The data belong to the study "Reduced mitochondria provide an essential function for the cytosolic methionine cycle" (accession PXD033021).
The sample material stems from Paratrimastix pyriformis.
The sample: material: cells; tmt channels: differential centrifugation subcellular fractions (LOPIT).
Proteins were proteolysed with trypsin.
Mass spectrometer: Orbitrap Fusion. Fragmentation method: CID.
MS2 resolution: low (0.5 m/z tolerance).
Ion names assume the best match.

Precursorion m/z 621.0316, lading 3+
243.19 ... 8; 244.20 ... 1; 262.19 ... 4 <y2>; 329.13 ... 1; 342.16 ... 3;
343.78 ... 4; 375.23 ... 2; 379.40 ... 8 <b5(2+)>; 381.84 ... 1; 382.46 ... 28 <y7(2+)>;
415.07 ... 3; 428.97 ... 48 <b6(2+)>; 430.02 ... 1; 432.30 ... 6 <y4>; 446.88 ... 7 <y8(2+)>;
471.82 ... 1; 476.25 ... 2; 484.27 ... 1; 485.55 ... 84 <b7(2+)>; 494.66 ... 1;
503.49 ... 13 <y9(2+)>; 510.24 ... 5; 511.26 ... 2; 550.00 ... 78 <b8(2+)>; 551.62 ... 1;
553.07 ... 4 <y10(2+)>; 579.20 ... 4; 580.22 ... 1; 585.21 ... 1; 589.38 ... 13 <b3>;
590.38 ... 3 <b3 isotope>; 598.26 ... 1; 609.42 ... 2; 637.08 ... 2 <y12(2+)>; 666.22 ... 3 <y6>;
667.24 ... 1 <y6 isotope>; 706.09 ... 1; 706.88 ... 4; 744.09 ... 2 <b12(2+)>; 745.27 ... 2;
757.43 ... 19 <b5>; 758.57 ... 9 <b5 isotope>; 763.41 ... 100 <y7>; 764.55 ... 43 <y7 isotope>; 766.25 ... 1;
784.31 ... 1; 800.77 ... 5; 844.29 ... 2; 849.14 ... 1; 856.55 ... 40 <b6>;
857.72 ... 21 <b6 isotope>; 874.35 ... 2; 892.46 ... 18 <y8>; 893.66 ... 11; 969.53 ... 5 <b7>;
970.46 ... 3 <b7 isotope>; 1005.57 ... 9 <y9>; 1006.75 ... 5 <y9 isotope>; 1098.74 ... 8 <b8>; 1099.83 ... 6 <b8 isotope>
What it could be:
1) [TMT6plex]-VFIPAVIEPSFGISR 0.99
Calculated mass: 1860.0712 Da
Error: +0.9 ppm
Share of listed intensity explained: 88%
Cleavages seen: 9 of 14
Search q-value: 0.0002
Organism: Paratrimastix pyriformis
Precursor neutral mass: 1860.073 Da
Stretches of unproven order: V1-I3, P4-A5, S10-F11, S14-R15